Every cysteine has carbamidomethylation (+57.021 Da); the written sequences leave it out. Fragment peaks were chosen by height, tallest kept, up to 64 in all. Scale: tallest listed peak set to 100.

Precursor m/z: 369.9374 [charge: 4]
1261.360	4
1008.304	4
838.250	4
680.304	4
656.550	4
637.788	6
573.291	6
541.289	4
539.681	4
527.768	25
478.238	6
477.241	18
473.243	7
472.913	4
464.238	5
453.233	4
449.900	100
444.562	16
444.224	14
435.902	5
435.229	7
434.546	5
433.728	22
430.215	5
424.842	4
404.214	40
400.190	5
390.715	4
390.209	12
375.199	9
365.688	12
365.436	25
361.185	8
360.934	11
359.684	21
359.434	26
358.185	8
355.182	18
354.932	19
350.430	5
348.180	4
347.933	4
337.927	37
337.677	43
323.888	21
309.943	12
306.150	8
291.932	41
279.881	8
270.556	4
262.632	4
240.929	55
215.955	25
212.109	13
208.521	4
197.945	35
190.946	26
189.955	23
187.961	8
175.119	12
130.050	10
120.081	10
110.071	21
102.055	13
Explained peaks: 102.055: a1+, 110.071: immonium H, 120.081: immonium F, 130.050: b1+, 175.119: y1+, 212.109: b3++, 262.632: b4++, 306.150: b5++, 337.677: y11++++, 337.927: y11++++ 13C, 365.436: precursor-H2O++++, 365.688: precursor-H2O++++ 13C, 375.199: y3+, 390.209: y6++, 400.190: b7++, 404.214: y10+++, 433.728: y7++, 449.900: y11+++, 477.241: y8++, 527.768: y9++, 680.304: b6-H2O+
Putative peptide: [Acetyl]-SHRTSSTFRAER - near certain, 99%
Modifications: acetylation on the N-terminus
Elemental formula: C60H97N23O21
Monoisotopic mass: 1475.7229 Da
Error: -1.7 ppm
Protein match: Heat shock protein beta-7 (HSPB7, Q9UBY9)
Protein positions: 2-13
Species: Homo sapiens
Order not fixed by the main ion series: F8-R9, A10-E11

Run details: Sample species: Homo sapiens. The proteins had been digested by trypsin. Ions fragmented via HCD.